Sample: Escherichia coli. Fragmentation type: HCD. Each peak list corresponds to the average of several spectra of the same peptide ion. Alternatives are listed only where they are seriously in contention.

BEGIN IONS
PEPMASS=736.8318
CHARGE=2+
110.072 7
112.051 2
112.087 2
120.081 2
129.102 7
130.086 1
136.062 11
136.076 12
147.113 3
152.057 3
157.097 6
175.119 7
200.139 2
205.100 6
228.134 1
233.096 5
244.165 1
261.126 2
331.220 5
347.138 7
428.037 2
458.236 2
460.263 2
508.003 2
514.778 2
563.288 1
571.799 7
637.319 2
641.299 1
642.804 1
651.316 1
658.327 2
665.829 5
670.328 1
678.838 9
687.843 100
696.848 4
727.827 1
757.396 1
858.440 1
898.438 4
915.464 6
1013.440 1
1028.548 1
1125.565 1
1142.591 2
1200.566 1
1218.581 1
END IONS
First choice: TMNLGTVS[+79.9663]EERR
Certainty: 95%
Could also be: n/a
Monoisotopic mass: 1471.6490 Da
Matched intensity: 64%
Bond coverage: 5 of 11
From protein: Aerobic respiration control protein ArcA (arcA, P0A9Q1)
Residues: 121-132
Organism: Escherichia coli
Assignments:
175.119: y1 +R
331.220: y2 +R
460.263: y3 +E
233.096: b2 +TM
347.138: b3 +N
658.327: y5-H3PO4
757.396: y6-H3PO4
858.440: y7-H3PO4
915.464: y8-H3PO4
458.236: y8-H3PO4²⁺
1028.548: y9-H3PO4
514.778: y9-H3PO4²⁺
1142.591: y10-H3PO4
571.799: y10-H3PO4²⁺
637.319: y11-H3PO4²⁺
1200.566: b11-H3PO4
205.100: a2
687.843: precursor-H3PO4²⁺
727.827: precursor-H2O²⁺
200.139: int NL-CO
228.134: int NL
112.087: immonium R-NH3